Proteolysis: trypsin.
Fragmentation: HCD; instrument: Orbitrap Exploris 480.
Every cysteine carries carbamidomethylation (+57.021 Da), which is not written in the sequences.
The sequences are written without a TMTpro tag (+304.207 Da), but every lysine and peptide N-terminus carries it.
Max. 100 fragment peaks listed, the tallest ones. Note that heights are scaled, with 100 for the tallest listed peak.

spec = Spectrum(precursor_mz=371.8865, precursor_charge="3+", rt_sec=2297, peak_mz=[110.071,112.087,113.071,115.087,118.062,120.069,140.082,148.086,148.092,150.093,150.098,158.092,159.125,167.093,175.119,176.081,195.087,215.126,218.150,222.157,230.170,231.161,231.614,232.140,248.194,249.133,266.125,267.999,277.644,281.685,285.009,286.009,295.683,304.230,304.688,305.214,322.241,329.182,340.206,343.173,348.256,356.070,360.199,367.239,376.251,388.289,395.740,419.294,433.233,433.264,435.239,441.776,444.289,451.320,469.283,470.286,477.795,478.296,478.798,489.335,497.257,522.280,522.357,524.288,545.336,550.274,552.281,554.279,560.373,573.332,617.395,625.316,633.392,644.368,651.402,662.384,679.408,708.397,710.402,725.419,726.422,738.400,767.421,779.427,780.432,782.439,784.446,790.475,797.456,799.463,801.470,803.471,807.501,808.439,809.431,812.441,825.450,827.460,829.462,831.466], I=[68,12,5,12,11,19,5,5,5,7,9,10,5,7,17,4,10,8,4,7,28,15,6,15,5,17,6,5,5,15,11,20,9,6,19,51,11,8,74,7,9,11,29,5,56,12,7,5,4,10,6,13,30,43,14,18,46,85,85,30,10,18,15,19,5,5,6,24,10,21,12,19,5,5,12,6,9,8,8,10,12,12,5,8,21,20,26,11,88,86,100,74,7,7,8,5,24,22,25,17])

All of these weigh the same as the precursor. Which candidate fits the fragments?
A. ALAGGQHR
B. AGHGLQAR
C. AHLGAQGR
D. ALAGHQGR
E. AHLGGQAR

Candidate D. The counts of b and y ions that match are 11 for A, 3 for B, 5 for C, 13 for D and 3 for E.

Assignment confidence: very strong, 99%
Ions assigned:
y1	175.119
y2	232.140
y3	360.199
y4	497.257
y4 2+	249.133
y5	554.279
y5 2+	277.644
y6	625.316
y7	738.400
b1	376.251
b2	489.335
b3	560.373
b4	617.395
y1-NH3	158.092
y3-NH3	343.173
a1	348.256
immonium H	110.071
immonium R-NH3	112.087
cleaved tag	305.214